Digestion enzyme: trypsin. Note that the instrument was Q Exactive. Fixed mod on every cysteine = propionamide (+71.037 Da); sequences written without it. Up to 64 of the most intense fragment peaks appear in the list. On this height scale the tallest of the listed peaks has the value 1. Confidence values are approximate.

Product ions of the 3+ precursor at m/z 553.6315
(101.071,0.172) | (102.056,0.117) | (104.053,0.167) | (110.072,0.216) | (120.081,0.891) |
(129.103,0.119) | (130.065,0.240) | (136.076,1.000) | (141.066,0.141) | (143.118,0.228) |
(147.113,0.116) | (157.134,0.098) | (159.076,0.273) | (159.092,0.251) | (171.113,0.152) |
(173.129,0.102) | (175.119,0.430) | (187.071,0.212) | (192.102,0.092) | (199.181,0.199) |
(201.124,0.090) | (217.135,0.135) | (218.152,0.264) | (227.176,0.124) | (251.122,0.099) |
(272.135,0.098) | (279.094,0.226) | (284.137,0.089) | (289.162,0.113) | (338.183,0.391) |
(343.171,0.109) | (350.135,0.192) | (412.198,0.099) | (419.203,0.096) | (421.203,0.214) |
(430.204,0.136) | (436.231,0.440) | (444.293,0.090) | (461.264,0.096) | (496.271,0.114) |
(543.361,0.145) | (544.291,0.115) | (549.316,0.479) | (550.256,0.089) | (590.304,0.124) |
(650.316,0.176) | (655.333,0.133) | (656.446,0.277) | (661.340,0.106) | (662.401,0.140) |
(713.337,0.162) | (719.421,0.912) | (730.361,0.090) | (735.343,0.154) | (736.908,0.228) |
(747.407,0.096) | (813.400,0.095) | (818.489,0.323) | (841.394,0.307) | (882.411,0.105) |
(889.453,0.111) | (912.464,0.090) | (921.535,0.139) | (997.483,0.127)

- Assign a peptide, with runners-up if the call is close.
  GESRPWQVGLLFNR
Confidence in the match: 0.99

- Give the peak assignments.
  101.071 (imm(Q)); 102.056 (imm(E)); 120.081 (imm(F)); 143.118 (int. GL-CO); 159.076 (a2); 159.092 (imm(W)); 171.113 (int. GL); 175.119 (y1); 187.071 (b2); 199.181 (int. LL-CO); 227.176 (int. LL); 272.135 (y2-NH3); 284.137 (int. PW); 289.162 (y2); 412.198 (b4-H2O); 419.203 (y3-NH3); 421.203 (b7++); 430.204 (b4); 436.231 (y3); 549.316 (y4); 662.401 (y5); 713.337 (b6); 719.421 (y6); 736.908 (y12++); 813.400 (a7); 818.489 (y7); 841.394 (b7); 997.483 (b9)